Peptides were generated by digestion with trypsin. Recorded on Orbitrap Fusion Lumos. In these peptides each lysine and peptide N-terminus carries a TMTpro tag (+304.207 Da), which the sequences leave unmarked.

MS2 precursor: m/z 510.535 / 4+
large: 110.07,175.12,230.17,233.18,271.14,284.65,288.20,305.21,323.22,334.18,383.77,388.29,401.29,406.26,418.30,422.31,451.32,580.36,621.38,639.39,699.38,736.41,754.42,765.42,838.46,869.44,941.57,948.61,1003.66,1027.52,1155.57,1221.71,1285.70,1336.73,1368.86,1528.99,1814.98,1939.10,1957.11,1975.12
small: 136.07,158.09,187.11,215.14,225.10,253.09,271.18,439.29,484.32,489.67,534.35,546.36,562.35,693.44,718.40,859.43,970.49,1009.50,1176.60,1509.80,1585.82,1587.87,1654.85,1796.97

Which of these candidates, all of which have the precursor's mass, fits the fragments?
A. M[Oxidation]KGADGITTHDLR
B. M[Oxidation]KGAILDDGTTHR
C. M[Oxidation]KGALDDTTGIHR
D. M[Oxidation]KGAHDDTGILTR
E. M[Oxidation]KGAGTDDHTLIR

The peptide is M[Oxidation]KGAGTDDHTLIR (E).

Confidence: 0.99
Fragment matches: 110.07: immonium H | 158.09: y1-NH3+ | 175.12: y1+ | 271.18: y2-NH3+ | 288.20: y2+ | 305.21: whole tag | 401.29: y3+ | 484.32: y4-H2O+ | 621.38: y5-H2O+ | 639.39: y5+ | 736.41: y6-H2O+ | 754.42: y6+ | 869.44: y7+ | 941.57: b3+ | 948.61: b4-CH4SO+ | 970.49: y8+ | 1009.50: y9-H2O+ | 1027.52: y9+ | 1155.57: y11+ | 1221.71: b7-CH4SO+ | 1285.70: b7+ | 1336.73: b8-CH4SO+ | 1587.87: y12+